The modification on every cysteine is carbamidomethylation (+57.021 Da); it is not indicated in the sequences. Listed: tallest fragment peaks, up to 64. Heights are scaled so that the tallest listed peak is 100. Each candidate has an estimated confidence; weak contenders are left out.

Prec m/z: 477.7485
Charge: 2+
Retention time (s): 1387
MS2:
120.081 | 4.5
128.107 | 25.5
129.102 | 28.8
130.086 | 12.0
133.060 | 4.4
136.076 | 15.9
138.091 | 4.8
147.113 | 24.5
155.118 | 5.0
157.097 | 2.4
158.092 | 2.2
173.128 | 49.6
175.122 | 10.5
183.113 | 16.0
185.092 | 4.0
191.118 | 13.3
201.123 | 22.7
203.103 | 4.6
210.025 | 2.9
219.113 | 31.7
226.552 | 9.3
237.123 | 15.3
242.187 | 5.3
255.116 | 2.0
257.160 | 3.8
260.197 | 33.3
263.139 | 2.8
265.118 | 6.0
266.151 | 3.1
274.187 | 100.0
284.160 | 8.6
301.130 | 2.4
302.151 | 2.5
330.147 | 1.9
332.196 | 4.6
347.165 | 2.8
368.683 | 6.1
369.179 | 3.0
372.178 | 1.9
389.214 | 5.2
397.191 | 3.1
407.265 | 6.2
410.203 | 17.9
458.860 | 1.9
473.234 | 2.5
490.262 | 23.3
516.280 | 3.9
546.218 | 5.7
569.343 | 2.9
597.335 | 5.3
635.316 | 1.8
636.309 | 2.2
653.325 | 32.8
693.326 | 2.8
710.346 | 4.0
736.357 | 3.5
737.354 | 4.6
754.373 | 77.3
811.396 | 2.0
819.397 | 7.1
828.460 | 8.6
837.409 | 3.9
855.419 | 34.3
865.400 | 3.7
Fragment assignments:
175.122,y1 +R
274.187,y2 +V
389.214,y3 +D
490.262,y4 +T
653.325,y5 +Y
754.373,y6 +T
855.419,y7 +T
201.123,b2 +VT
158.092,y1-NH3
257.160,y2-NH3
473.234,y4-NH3
237.123,y4-NH3^2
635.316,y5-H2O
736.357,y6-H2O
368.683,y6-H2O^2
369.179,y6-NH3^2
837.409,y7-H2O
183.113,b2-H2O
284.160,b3-H2O
173.128,a2
185.092,int(TT-H2O)
203.103,int(TT)
265.118,int(TY)
136.076,imm Y
Best match: VTTYTDVR, 99%
Chemical formula: C41H67N11O15 | Precursor mass error: +0.7 ppm | Matched intensity: 59% | Organism: Fervidobacterium pennivorans | Precursor neutral mass: 953.482 Da

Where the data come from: Material from Fervidobacterium pennivorans DSM 9078 was analysed. Sample details: strain: DSM 9078; genome: CP003260. Digestion: trypsin. Run on Orbitrap Exploris 480.